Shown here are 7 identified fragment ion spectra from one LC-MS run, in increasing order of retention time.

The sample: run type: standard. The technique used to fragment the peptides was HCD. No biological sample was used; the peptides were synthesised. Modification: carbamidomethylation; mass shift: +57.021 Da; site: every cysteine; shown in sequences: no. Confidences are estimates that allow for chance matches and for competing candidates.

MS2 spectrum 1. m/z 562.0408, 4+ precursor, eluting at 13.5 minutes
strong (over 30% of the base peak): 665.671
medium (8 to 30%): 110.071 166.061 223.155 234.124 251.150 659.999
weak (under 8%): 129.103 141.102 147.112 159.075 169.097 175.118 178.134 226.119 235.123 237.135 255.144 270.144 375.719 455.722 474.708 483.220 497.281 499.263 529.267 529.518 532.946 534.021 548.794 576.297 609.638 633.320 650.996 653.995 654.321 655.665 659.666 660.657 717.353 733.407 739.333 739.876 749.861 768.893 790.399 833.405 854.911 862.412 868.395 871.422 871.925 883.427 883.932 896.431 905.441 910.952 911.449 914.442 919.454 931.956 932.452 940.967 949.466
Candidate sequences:
* LHPATETGGREATSSPRPQPR, fairly confident, 90%
Modified residues: none
Assigned peaks:
y1 175.118
y4 497.281
y6++ 375.719
y10++ 548.794
y14+++ 499.263
y15+++ 532.946
y17+++ 609.638
y18++ 949.466
y18+++ 633.320
y19+++ 665.671
b2 251.150
y2-NH3 255.144
y6-NH3 733.407
y14-NH3++ 739.876
y15-NH3++ 790.399
y16-NH3++ 854.911
y17-NH3++ 905.441
y18-NH3++ 940.967
b18-H2O++ 914.442
a2 223.155
int(PA-CO) 141.102
int(TG) 159.075
int(PA) 169.097
int(PQ) 226.119
int(PAT) 270.144
H immonium 110.071

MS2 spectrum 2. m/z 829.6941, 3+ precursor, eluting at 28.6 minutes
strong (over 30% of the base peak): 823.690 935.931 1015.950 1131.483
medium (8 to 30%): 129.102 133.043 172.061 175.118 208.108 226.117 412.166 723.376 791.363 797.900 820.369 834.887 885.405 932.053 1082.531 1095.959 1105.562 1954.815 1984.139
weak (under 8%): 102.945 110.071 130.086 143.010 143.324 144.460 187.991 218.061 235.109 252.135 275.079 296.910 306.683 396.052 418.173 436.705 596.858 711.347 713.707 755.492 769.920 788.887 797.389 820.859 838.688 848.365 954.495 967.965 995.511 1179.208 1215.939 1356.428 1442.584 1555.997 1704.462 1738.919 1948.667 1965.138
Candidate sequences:
* QPACCTTSCCRPSSSVSLLCR, confident, 99%
Modified residues: only the fixed ones
Assigned peaks:
y1 175.118
y10 1105.562
y12++ 711.347
y13++ 791.363
y14++ 834.887
y15++ 885.405
y16++ 935.931
y17++ 1015.950
y18++ 1095.959
y19++ 1131.483
b2 226.117
b2-H2O 208.108
prec-H2O+++ 823.690
C(cam) immonium 133.043

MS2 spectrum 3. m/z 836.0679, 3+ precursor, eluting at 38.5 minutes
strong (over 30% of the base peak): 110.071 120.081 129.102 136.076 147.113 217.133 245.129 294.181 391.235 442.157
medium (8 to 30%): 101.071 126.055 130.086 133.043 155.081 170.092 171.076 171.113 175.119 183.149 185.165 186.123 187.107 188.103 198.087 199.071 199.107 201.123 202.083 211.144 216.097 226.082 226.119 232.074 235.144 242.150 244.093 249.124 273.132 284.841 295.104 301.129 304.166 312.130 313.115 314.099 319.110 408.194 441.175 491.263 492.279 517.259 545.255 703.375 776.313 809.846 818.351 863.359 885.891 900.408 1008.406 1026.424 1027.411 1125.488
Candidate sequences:
* QSNEFGKPFYHCASYVVTPFK, fairly confident, 90%
Modified residues: only the fixed ones
Assigned peaks:
y1 147.113
y2 294.181
y3 391.235
y4 492.279
b2 216.097
y1-H2O 129.102
y1-NH3 130.086
b2-H2O 198.087
b2-NH3 199.071
b3-H2O 312.130
b3-NH3 313.115
b4-H2O 441.175
b4-NH3 442.157
b14-H2O++ 818.351
a1 101.071
a2 188.103
int(TP-CO) 171.113
int(GK) 186.123
int(TP) 199.107
int(VT) 201.123
int(SN) 202.083
int(PF-CO) 217.133
int(NE-H2O) 226.082
int(CA) 232.074
int(NE) 244.093
int(PF) 245.129
int(YH-CO) 273.132
int(YH) 301.129
int(PFY) 408.194
int(PFYHCA) 776.313
H immonium 110.071
F immonium 120.081
C(cam) immonium 133.043
Y immonium 136.076

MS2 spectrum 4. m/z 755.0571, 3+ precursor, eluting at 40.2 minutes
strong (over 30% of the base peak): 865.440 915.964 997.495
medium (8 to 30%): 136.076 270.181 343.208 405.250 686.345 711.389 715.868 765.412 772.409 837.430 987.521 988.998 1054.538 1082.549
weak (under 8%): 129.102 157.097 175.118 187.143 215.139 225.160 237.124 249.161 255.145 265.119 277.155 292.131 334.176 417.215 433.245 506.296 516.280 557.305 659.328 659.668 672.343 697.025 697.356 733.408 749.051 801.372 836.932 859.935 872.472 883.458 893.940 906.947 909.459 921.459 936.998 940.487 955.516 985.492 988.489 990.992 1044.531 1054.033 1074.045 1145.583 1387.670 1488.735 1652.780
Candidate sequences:
* VGLYTGEISTTRALDEVDAPR, confident, 99%
Modified residues: none
Assigned peaks:
y1 175.118
y3 343.208
y5 557.305
y6 686.345
y7 801.372
y9 985.492
y12++ 672.343
y13++ 715.868
y14++ 772.409
y15++ 836.932
y16++ 865.440
y17++ 915.964
y18++ 997.495
y19++ 1054.033
y20++ 1082.549
b2 157.097
b3 270.181
b4 433.245
y2-NH3 255.145
y17-H2O++ 906.947
y18-H2O++ 988.489
y20-NH3++ 1074.045
b5-H2O 516.280
a2 129.102
a4 405.250
prec-H2O+++ 749.051
int(YT-CO) 237.124
int(LY-CO) 249.161
int(YT) 265.119
int(LY) 277.155
int(GLY) 334.176
Y immonium 136.076
y15++ iso1 837.430
y18-H2O++ iso1 988.998
y19++ iso1 1054.538

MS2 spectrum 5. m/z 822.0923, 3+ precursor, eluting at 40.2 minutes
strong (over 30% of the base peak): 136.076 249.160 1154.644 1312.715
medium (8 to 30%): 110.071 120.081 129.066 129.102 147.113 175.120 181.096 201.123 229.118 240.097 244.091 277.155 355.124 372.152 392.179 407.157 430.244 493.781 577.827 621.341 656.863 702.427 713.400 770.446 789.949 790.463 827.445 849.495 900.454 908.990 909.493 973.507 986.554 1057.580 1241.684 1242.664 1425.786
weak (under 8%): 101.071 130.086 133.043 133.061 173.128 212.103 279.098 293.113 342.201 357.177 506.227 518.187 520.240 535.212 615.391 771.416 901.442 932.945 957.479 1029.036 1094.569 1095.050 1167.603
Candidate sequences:
* YLDQQYDLIASPAHFSQLKAR, confident, 99%
Modified residues: none
Assigned peaks:
y1 175.120
y5 615.391
y6 702.427
y7 849.495
y8 986.554
y8++ 493.781
y9 1057.580
y10 1154.644
y10++ 577.827
y11 1241.684
y11++ 621.341
y12 1312.715
y12++ 656.863
y13 1425.786
y13++ 713.400
y16++ 908.990
y19++ 1094.569
b2 277.155
b3 392.179
b4 520.240
a2 249.160
int(LD-CO) 201.123
int(LD) 229.118
int(DQ) 244.091
int(YD) 279.098
int(DLI) 342.201
int(LDQ) 357.177
int(DQQ) 372.152
int(QYD) 407.157
int(DQQY) 535.212
Q immonium 101.071
H immonium 110.071
F immonium 120.081
Y immonium 136.076
y16++ iso1 909.493

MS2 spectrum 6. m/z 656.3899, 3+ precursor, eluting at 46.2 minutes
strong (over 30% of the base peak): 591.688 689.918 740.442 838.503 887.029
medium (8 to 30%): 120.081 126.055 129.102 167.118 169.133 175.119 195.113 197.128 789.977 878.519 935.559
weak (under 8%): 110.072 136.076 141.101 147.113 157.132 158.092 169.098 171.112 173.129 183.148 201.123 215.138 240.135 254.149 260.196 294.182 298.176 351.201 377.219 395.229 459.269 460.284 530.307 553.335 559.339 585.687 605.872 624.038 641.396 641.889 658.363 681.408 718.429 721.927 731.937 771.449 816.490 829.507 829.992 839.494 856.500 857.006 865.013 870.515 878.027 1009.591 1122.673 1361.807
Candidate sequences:
* PPPPVTPAALRVLGAAGAVGR, confident, 99%
Modified residues: none
Assigned peaks:
y1 175.119
y5 459.269
y6 530.307
y8 658.363
y9 771.449
y10 870.515
y13++ 605.872
y14++ 641.396
y15++ 689.918
y16++ 740.442
y17++ 789.977
y18++ 838.503
y18+++ 559.339
y19++ 887.029
y19+++ 591.688
y20++ 935.559
y20+++ 624.038
b2 195.113
y1-NH3 158.092
y11-NH3 1009.591
y12-NH3 1122.673
y15-NH3 1361.807
y15-NH3++ 681.408
y18-NH3++ 829.992
y19-H2O++ 878.027
y19-NH3++ 878.519
a2 167.118
int(PA-CO) 141.101
int(PA) 169.098
int(PV-CO) 169.133
int(LG) 171.112
int(VT-CO) 173.129
int(PV) 197.128
int(VT) 201.123
int(PAA) 240.135
int(PPV) 294.182
int(PVT) 298.176
int(PPVT) 395.229

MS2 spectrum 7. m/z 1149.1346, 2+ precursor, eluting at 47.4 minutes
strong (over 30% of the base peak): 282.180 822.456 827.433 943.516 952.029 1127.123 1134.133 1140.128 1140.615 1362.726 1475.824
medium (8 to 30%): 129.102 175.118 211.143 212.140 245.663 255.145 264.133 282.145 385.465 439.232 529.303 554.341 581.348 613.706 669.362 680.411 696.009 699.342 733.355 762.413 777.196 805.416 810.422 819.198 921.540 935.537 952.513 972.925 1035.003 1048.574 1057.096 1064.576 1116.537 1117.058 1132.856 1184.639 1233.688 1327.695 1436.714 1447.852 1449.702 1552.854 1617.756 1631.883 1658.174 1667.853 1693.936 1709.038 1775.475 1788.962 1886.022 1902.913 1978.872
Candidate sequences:
* SPPLPPRVFLEELPPATPSPR, fairly confident, 90%
Modified residues: none
Assigned peaks:
y1 175.118
y8 822.456
y9 935.537
y10 1064.576
y14 1552.854
y17++ 952.029
y19++ 1057.096
b3 282.145
b11 1233.688
b12 1362.726
b13 1475.824
y2-NH3 255.145
y4-NH3 439.232
y8-NH3 805.416
y13-NH3 1436.714
y16-NH3 1788.962
y17-NH3 1886.022
y17-NH3++ 943.516
y19-NH3++ 1048.574
b3-H2O 264.133
prec-H2O++ 1140.128
prec-NH3++ 1140.615
int(PL) 211.143